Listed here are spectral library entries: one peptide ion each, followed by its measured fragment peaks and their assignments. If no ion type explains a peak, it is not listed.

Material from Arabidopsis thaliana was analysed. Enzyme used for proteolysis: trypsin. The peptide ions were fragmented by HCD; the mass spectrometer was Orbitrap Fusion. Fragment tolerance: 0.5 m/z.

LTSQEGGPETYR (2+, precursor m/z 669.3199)
215.2 | 358 b2,
439.2 | 210 y3,
665.5 | 307 y5,
722.6 | 298 y6,
752.5 | 189 b8-H2O,
779.5 | 999 y7,
908.6 | 564 y8
Estimated confidence: 0.99

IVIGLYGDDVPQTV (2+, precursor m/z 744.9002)
201.1 | 200 y2-H2O,
213.1 | 591 b2,
219.2 | 592 y2,
329.2 | 146 y3-H2O,
355.3 | 126 a4,
383.3 | 468 b4,
444.3 | 999 y4,
445.3 | 194 y4 M+1,
468.4 | 239 a5,
496.4 | 267 b5,
659.5 | 178 b6,
716.4 | 169 b7,
831.4 | 121 b8,
946.6 | 390 b9,
947.7 | 229 b9 M+1,
1045.7 | 167 b10
Estimated confidence: 0.99

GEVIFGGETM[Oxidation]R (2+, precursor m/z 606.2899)
258.1 | 120 a3,
286.2 | 651 b3,
371.3 | 97 a4,
405.3 | 51 y3-H2O,
407.4 | 57 y7++,
423.2 | 66 y3,
609.4 | 129 y5,
666.5 | 763 y6,
667.6 | 269 y6 M+1,
813.6 | 999 y7,
814.5 | 390 y7 M+1,
862.7 | 267 a9,
926.7 | 300 y8,
927.9 | 173 y8 M+1
Estimated confidence: 0.99

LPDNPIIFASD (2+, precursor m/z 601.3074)
211.1 | 99 b2,
221.1 | 999 y2,
326.1 | 176 b3,
421.2 | 213 y4-H2O,
439.2 | 124 y4,
440.3 | 178 b4,
520.3 | 161 b5-NH3,
537.3 | 346 b5,
538.4 | 133 b5 M+1,
633.4 | 183 b6-NH3,
650.4 | 677 b6,
651.3 | 229 b6 M+1,
735.5 | 186 a7,
763.5 | 697 b7,
764.5 | 214 b7 M+1,
910.6 | 289 b8,
911.7 | 141 b8 M+1
Estimated confidence: 0.99